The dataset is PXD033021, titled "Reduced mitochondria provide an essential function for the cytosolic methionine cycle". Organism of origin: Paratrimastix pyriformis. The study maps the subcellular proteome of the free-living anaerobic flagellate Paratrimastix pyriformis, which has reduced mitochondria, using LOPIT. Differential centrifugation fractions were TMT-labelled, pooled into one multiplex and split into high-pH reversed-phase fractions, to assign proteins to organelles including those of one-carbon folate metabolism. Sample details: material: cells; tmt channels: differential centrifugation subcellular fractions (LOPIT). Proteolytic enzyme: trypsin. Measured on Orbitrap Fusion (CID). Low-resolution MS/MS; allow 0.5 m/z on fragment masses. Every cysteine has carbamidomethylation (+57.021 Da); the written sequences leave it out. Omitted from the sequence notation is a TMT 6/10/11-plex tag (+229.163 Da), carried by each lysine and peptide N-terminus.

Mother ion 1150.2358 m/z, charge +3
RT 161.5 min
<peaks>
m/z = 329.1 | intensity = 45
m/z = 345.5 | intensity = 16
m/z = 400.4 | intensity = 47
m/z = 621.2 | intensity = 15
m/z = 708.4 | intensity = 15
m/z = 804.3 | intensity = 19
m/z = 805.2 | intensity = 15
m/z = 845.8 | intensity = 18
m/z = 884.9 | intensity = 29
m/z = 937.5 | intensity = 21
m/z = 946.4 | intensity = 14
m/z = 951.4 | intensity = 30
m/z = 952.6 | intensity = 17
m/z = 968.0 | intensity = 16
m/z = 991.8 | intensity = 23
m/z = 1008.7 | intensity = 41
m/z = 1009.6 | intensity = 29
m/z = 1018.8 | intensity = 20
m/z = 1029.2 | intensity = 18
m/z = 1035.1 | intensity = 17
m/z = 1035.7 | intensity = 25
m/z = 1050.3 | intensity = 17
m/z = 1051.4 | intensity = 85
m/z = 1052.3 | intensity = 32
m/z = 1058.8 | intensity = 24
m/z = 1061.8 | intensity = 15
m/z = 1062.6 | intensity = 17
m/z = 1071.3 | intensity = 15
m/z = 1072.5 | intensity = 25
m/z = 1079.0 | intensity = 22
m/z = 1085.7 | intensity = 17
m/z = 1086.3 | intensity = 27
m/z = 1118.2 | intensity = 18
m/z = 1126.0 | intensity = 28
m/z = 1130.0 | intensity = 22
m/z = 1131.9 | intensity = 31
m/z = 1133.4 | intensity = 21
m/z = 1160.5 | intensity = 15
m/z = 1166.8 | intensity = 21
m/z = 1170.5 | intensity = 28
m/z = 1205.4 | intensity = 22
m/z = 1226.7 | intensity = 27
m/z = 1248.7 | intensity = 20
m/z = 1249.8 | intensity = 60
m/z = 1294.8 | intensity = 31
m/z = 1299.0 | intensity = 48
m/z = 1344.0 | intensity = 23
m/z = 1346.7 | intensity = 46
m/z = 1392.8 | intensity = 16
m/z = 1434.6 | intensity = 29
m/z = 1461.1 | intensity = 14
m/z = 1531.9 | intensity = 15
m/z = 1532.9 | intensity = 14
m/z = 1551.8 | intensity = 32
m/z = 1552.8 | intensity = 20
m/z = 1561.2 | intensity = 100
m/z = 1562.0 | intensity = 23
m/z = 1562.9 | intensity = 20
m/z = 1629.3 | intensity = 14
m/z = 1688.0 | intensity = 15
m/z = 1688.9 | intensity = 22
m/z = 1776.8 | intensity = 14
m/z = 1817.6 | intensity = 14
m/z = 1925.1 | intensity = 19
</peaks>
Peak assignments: 329.1 y3 | 400.4 y4 or b2 | 804.3 y8 | 951.4 y9 | 952.6 y9 M+1 | 1008.7 y10 | 1009.6 y10 M+1 | 1029.2 b18++ | 1062.6 y11-NH3 | 1085.7 b19++ | 1133.4 b20-H2O++ | 1166.8 y12 | 1249.8 b23++ | 1392.8 y14 | 1531.9 b12 | 1532.9 b12 M+1 | 1551.8 b29-H2O++ | 1561.2 b29++ | 1688.0 b14
Suggested sequence: AVPQCVSDCVDAGVQGAIILSAGFAEM[+15.9949]GAPGR - 90%
Molecular formula: C143[13C]4H239N40[15N]O48S3 | Precursor error: +2.0 ppm | From protein: Acetyl-CoA synthetase (PAPYR_1269, A0ABQ8UX06) | Stretches of unproven order: A1-A12, G13-V14, Q15-I18, S21-A22, A25-A29, P30-R32